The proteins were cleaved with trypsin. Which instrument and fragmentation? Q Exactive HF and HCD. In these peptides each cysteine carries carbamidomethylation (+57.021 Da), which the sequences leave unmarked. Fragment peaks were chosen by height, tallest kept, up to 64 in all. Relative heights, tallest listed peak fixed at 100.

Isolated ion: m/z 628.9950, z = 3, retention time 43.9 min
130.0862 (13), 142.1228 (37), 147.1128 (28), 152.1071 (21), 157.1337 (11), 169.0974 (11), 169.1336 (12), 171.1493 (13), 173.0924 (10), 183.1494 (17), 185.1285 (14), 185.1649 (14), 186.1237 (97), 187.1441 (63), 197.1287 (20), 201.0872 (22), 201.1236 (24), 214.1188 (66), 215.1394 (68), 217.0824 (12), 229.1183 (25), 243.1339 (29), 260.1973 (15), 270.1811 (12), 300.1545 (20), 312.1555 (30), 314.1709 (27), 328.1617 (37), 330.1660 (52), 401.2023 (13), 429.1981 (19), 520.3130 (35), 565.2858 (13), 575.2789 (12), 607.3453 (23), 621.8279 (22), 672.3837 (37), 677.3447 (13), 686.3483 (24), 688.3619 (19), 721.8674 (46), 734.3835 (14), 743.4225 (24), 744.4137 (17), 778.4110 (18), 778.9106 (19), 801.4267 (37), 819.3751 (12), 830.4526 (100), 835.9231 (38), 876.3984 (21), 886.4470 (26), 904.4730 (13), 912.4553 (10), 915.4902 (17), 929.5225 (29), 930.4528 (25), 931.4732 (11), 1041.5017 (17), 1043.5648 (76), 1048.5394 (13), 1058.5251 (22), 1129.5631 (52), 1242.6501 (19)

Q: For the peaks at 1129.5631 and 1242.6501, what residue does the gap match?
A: Observed difference: 113.0870. Matching residue: leucine or isoleucine (L/I). Residue mass: 113.0841.

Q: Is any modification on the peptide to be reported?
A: The answer is no.

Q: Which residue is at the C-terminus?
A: K, that is, lysine.

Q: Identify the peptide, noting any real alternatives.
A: {"LTDLAELAQEGHSPYLK": 0.99}

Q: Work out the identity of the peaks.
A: {"y1-NH3": 130.0862, "y1": 147.1128, "int LA-CO": 157.1337, "int AE-CO": 173.0924, "int LA": 185.1285, "a2": 187.1441, "b2-H2O": 197.1287, "int AE": 201.0872, "int DL-CO": 201.1236, "b2": 215.1394, "int TD": 217.0824, "int DL": 229.1183, "int EL": 243.1339, "y2": 260.1973, "int DLA": 300.1545, "b3-H2O": 312.1555, "int LAE": 314.1709, "b3": 330.1660, "int TDLA": 401.2023, "int DLAE": 429.1981, "y4": 520.3130, "y10 2+": 565.2858, "y5": 607.3453, "y11 2+": 621.8279, "y12-H2O 2+": 677.3447, "y12 2+": 686.3483, "y13 2+": 721.8674, "y14 2+": 778.4110, "y14 2+ 13C": 778.9106, "y7": 801.4267, "y15 2+": 835.9231, "y16 2+": 886.4470, "y8-H2O": 912.4553, "y9-NH3": 1041.5017, "y9": 1058.5251, "y10": 1129.5631, "y11": 1242.6501}